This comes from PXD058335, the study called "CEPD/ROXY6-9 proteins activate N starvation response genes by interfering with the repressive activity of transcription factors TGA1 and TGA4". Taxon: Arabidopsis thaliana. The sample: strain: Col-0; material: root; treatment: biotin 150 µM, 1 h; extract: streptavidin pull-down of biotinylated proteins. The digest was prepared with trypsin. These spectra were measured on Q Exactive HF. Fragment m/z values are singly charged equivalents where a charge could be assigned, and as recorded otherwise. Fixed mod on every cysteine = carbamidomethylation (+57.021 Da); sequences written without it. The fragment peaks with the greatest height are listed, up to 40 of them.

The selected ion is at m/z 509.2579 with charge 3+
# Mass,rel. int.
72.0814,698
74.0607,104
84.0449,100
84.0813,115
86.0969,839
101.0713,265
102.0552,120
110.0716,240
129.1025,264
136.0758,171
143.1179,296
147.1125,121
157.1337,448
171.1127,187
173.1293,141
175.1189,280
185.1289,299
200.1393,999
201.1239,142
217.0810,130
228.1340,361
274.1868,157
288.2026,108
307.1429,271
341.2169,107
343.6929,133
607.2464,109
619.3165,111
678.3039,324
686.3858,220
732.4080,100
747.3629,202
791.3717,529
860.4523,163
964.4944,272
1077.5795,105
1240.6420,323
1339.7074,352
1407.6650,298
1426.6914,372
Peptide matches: {"VATQEHLSENELR": "confident, 99%"}
Modified residues: none | Explained intensity: 38% | Bonds covered: 6 of 12 | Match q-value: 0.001 | Precursor neutral mass: 1524.752 Da | Order not fixed by the main ion series: T3-H6, S8-E11
Ions assigned: 175.1189 is y1, 288.2026 is y2, 747.3629 is y6, 860.4523 is y7, 1426.6914 is y12, 171.1127 is b2, 143.1179 is a2, 72.0814 is immonium V, 74.0607 is immonium T, 84.0449 is immonium E-H2O, 86.0969 is immonium L/I, 101.0713 is immonium Q, 102.0552 is immonium E, 110.0716 is immonium H